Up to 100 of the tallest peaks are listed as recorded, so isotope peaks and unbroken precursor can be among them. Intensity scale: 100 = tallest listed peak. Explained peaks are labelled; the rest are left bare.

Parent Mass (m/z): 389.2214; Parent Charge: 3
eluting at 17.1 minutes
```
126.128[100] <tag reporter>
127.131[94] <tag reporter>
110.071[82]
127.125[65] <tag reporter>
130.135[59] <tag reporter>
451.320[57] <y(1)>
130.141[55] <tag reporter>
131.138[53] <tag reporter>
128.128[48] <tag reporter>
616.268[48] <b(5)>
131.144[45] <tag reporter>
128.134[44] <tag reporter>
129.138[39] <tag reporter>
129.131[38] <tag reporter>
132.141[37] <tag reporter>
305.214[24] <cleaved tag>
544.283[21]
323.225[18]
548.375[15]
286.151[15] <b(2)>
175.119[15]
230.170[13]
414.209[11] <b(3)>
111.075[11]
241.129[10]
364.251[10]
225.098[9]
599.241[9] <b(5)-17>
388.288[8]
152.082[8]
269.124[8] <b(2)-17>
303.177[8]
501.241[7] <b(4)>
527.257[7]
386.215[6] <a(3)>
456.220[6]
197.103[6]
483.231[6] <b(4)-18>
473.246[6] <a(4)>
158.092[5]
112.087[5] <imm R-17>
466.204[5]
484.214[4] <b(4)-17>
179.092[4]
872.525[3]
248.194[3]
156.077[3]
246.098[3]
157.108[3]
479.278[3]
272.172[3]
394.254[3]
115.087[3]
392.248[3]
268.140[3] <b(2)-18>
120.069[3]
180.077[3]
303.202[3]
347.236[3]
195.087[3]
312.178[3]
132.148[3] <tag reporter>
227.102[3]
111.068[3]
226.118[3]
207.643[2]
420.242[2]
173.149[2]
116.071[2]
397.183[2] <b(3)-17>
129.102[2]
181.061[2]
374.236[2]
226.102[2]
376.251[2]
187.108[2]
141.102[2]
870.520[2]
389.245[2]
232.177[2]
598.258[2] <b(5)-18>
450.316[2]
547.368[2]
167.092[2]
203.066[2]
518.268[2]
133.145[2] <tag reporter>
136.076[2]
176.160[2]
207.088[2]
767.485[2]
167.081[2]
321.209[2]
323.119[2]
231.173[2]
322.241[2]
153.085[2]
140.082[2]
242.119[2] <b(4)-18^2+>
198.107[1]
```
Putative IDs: {"REQSDVK(+304.21)": "98%"}
Modified residues: a TMTpro tag on K7
Molecular formula: C42[13C]7H85N13[15N]2O17
Calculated monoisotopic mass: 1164.6423 Da
Precursor mass error: +0.0 ppm
Backbone bonds with an ion: 5 of 6
From protein: UAP56-interacting factor (Fyttd1, Q91Z49)
Taxon: Mus musculus
Neutral mass: 1164.642 Da
Order taken from the database: R1-E2

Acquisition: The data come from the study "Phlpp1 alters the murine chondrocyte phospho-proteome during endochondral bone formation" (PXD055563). Species sampled: Mus musculus. The proteins were cleaved with trypsin. Data acquired on Orbitrap Fusion Lumos.